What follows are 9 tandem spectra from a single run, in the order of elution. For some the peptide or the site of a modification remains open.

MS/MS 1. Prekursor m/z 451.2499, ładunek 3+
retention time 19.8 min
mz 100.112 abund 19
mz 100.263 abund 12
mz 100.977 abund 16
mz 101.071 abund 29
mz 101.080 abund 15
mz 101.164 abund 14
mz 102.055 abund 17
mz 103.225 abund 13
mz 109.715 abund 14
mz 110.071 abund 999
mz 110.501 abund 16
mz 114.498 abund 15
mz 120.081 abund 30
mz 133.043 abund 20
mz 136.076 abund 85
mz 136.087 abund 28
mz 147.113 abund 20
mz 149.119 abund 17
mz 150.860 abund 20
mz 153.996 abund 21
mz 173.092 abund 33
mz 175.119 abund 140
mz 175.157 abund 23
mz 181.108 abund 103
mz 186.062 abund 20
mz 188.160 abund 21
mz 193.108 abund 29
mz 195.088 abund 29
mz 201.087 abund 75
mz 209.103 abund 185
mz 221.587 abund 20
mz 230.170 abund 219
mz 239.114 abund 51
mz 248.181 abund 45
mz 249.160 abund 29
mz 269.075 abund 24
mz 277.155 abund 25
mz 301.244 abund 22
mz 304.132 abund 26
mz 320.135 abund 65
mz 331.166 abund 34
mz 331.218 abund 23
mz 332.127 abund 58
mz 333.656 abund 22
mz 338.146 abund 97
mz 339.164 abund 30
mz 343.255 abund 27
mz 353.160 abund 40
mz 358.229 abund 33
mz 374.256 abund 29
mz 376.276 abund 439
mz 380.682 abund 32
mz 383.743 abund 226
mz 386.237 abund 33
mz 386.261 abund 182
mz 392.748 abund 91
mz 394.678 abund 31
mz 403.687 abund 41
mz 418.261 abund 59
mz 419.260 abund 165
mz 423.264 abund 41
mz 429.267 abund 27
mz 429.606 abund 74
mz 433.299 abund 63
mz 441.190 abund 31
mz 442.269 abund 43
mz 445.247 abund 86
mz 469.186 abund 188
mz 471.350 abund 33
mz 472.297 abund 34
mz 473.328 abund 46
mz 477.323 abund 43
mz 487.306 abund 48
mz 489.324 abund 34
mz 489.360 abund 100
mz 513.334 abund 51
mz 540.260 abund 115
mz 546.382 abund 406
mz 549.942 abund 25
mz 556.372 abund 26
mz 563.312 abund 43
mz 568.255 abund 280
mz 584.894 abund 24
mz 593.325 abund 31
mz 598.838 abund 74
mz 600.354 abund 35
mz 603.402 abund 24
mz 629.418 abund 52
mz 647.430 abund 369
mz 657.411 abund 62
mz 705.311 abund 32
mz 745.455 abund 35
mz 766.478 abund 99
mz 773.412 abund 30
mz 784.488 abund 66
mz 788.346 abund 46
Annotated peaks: none
Top hit: no reliable match
Precursor neutral mass: 1350.728 Da

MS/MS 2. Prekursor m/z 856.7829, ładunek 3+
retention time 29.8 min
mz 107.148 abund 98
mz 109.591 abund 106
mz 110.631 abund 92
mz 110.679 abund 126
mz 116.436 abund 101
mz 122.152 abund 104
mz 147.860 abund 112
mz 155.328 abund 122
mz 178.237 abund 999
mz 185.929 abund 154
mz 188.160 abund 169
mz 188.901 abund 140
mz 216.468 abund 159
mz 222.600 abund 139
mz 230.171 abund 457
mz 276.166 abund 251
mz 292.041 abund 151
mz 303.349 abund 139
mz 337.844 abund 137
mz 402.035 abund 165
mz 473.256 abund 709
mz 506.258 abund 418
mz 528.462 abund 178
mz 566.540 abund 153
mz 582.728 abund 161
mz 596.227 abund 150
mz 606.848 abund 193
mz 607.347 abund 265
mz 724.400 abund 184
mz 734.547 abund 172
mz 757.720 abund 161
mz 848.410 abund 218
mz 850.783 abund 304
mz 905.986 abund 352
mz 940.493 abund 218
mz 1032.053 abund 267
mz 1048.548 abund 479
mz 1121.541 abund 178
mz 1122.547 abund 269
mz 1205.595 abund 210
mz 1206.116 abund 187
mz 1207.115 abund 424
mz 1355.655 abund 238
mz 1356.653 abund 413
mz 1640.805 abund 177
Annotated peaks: none
Top hit: unknown
Precursor neutral mass: 2567.327 Da

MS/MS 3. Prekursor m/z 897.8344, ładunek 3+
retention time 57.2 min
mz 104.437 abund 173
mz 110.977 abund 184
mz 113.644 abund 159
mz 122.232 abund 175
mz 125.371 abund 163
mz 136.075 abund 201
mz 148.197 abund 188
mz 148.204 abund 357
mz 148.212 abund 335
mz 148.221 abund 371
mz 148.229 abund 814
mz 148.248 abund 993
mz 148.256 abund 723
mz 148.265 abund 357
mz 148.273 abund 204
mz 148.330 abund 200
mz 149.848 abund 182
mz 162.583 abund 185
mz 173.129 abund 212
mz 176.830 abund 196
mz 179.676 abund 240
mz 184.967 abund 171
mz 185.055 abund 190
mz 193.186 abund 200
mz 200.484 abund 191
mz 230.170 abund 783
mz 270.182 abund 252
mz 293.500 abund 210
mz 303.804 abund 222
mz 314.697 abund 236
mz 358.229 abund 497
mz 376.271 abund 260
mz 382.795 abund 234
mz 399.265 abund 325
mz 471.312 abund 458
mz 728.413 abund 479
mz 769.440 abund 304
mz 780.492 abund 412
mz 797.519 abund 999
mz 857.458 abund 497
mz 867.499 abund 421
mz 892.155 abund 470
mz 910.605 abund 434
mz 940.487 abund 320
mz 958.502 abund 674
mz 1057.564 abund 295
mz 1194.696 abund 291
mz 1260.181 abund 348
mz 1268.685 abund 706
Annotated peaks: none
Top hit: not identified
Precursor neutral mass: 2690.481 Da

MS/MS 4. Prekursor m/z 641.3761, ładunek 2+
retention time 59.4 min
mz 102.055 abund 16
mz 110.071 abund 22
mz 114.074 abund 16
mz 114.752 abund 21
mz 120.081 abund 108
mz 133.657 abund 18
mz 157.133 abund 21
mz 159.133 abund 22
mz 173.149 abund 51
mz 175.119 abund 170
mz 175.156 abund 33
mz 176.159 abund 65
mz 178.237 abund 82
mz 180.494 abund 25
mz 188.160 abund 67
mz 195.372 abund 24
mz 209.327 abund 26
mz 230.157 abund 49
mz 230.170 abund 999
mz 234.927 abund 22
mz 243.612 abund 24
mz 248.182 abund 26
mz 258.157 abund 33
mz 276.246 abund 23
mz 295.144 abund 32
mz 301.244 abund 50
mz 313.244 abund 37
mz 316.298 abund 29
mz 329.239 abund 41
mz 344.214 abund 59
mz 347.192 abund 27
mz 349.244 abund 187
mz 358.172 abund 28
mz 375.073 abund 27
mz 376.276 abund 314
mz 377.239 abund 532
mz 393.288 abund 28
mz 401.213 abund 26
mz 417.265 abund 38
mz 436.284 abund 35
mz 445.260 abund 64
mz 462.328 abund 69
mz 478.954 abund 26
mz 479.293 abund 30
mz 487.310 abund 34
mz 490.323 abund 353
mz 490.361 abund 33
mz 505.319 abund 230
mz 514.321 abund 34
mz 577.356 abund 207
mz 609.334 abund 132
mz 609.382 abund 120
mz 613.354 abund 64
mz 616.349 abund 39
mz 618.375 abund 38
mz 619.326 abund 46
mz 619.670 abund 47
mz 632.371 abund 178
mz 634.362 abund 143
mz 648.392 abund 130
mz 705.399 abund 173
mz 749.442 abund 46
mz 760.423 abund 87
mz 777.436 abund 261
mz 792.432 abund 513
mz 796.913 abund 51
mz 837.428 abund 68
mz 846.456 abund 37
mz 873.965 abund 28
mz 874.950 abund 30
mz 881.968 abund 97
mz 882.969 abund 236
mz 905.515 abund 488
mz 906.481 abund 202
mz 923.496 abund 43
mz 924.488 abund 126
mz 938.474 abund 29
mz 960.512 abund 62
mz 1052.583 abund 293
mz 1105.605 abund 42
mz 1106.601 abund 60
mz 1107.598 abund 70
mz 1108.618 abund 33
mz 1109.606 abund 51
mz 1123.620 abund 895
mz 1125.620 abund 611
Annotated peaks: y1 +K[+229.1629] = 376.276 | y2 +E = 505.319 | y3 +E = 634.362 | y4 +A = 705.399 | y6++ +LA = 445.260 | b3 +[+229.1629]-YLA = 577.356 | b4 +A = 648.392 | b5 +E = 777.436 | b6 +E = 906.481 | y2-H2O = 487.310 | y3-H2O = 616.349 | a5 = 749.442 | p-H2O++ = 632.371 | E immonium = 102.055 | tag ion = 230.170
Top hit: [+229.1629]-YLAAEEK[+229.1629], 0.55
Precursor neutral mass: 1280.738 Da

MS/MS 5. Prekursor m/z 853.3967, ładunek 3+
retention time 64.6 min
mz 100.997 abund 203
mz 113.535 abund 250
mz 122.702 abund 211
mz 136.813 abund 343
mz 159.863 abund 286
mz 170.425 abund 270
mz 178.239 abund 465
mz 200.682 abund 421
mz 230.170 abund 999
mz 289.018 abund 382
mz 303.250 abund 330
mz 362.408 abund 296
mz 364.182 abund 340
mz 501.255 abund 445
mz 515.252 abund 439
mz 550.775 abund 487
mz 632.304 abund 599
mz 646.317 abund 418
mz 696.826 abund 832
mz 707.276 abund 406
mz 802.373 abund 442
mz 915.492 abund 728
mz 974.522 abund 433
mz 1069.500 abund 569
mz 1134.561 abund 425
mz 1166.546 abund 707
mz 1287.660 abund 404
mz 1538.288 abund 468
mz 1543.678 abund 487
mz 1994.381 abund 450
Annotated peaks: y8 = 1069.500 | y9 +P = 1166.546 | b6++ = 515.252 | b7++ +A = 550.775 | b8++ +Y = 632.304 | b9++ +E = 696.826 | b11++ +PN = 802.373 | tag ion = 230.170
Top hit: [+229.1629]-QRPEC[+57.0215]EAYEPNALYC[+57.0215]IC[+57.0215]R, 0.90
Monoisotopic mass: 2557.1715 Da | Organism: Felis catus | Precursor neutral mass: 2557.168 Da | Stretches of unproven order: Q1-E6, A12-R18

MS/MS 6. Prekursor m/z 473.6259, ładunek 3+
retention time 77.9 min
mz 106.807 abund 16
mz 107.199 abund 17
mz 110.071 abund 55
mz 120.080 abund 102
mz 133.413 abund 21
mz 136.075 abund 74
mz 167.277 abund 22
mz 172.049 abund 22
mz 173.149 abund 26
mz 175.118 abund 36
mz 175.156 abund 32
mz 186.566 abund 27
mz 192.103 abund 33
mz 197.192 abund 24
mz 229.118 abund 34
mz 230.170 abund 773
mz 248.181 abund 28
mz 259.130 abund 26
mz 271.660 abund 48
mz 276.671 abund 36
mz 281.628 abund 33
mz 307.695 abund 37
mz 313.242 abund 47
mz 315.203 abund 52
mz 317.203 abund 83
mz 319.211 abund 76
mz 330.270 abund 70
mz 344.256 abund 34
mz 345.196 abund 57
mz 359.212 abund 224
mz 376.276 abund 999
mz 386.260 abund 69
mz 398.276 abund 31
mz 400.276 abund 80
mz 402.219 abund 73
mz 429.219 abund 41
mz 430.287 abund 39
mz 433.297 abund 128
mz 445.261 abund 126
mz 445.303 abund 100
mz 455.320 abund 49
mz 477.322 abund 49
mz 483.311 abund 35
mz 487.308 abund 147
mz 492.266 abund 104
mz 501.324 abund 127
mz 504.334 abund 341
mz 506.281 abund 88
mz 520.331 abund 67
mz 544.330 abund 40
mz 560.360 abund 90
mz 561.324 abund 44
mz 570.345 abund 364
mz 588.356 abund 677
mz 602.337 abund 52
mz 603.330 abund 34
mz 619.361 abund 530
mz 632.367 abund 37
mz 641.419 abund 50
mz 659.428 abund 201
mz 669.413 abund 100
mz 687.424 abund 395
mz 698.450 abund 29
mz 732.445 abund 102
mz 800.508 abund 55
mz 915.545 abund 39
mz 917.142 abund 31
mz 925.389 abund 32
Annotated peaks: none
Top hit: unidentified
Precursor neutral mass: 1417.856 Da

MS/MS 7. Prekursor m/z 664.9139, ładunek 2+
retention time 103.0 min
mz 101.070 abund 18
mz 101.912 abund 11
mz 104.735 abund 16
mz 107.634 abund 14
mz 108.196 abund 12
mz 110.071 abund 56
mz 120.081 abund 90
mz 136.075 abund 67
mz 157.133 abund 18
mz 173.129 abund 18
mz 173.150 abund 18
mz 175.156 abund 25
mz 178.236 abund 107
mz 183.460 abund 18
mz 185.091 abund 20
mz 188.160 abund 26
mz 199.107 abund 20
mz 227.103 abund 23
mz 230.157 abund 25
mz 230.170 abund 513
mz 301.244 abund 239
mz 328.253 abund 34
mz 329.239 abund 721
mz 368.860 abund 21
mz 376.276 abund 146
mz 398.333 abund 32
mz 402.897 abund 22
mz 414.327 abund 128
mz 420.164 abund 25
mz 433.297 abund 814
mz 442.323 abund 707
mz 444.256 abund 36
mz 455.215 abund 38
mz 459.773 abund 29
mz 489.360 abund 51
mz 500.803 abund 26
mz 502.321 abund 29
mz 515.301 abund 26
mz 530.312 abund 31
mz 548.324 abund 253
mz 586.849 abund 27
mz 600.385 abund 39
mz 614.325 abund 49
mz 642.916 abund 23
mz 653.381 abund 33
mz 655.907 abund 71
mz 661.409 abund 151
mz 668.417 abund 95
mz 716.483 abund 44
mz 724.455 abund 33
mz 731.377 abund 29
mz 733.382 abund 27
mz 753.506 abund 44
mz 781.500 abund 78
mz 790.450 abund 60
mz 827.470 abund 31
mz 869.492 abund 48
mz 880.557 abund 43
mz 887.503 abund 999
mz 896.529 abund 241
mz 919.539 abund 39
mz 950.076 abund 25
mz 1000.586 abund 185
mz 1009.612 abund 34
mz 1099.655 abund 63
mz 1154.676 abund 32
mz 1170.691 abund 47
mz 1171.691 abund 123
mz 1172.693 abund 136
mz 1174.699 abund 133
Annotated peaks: none
Top hit: unknown
Precursor neutral mass: 1327.813 Da

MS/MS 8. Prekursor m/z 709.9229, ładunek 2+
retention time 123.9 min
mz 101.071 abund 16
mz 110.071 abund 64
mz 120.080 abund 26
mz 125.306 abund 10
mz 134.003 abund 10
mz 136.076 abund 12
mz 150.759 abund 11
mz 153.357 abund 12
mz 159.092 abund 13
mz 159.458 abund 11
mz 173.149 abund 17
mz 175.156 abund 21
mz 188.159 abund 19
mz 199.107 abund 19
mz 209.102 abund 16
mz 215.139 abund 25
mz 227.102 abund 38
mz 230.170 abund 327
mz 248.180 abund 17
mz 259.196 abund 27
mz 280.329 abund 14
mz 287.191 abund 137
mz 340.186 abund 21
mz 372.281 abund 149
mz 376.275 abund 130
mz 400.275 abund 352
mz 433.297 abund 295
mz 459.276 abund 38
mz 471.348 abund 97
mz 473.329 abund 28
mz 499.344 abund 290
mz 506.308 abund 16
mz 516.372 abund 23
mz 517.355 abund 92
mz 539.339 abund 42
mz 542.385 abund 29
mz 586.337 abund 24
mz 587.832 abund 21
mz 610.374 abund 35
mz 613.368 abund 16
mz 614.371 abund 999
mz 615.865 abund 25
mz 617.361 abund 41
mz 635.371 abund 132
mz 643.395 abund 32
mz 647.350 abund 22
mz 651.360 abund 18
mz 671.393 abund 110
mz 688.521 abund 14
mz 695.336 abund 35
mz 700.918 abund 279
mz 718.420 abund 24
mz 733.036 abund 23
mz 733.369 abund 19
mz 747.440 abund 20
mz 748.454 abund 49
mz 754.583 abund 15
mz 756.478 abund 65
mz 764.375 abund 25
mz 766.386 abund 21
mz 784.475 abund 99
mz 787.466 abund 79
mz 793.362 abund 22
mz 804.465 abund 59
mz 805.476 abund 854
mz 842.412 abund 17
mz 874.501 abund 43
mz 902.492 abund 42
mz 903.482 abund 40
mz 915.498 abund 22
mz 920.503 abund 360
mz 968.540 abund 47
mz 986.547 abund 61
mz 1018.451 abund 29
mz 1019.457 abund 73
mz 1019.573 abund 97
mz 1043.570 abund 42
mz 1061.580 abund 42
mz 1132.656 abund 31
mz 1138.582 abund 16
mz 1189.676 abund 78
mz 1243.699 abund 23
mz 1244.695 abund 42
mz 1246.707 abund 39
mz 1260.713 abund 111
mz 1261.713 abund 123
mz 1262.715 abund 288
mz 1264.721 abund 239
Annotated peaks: none
Top hit: no confident match
Precursor neutral mass: 1417.831 Da

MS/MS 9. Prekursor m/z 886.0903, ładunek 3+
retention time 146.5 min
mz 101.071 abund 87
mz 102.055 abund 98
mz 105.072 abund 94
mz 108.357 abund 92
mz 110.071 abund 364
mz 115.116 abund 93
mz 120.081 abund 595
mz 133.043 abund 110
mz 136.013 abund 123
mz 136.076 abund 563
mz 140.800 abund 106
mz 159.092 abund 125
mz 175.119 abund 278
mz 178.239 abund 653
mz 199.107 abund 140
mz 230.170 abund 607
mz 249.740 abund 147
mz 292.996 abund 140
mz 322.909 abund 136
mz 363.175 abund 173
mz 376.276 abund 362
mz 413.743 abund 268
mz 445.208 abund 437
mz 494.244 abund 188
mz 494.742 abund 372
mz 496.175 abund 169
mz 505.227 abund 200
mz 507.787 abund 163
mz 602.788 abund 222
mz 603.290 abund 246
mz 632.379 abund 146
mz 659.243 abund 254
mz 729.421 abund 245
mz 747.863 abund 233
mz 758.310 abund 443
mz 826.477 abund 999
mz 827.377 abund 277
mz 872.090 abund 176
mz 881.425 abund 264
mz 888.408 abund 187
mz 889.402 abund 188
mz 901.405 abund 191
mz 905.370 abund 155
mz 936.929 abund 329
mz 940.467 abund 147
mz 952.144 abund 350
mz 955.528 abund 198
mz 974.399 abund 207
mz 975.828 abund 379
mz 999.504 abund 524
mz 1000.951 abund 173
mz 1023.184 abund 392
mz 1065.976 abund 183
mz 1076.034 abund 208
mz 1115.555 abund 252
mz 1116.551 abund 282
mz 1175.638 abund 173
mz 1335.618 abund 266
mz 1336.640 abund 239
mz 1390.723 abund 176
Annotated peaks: none
Top hit: unidentified
Precursor neutral mass: 2655.249 Da

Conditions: Sample organism: Felis catus. Sample details: material: kidney medulla. Digestion was done with trypsin. Instrument for these spectra: Orbitrap Fusion Lumos.